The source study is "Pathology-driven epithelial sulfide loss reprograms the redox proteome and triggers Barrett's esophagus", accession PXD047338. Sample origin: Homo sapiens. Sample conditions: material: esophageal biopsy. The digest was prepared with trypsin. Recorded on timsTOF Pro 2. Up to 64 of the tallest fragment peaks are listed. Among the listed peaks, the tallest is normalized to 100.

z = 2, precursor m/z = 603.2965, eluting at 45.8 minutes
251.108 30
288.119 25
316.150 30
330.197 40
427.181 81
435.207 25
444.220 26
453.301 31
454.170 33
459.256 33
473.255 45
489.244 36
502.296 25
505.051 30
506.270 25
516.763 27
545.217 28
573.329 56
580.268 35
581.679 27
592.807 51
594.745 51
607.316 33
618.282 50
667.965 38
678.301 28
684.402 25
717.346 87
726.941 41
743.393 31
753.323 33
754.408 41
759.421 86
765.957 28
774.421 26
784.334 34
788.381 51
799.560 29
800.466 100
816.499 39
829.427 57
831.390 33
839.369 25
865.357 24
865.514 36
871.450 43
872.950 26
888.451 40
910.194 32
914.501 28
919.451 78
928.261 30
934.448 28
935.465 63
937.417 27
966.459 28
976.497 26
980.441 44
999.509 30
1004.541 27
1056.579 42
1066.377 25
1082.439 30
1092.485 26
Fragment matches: 618.282: y5 | 935.465: y8 +FAV | 489.244: b5 | 717.346: b7 +VE | 788.381: b8 +A
Possible sequences:
#1 GNVFAVEAENR	very likely, 90%
Mods: none | Monoisotopic mass: 1204.5836 Da | Mass error: -4.3 ppm | Cleavages seen: 5 of 10 | Source protein: 3'-5' RNA helicase YTHDC2 (YTHDC2, Q9H6S0) | Taxon: Homo sapiens | Neutral mass: 1204.578 Da | Order taken from the database: G1-V3, F4-A5, E9-R11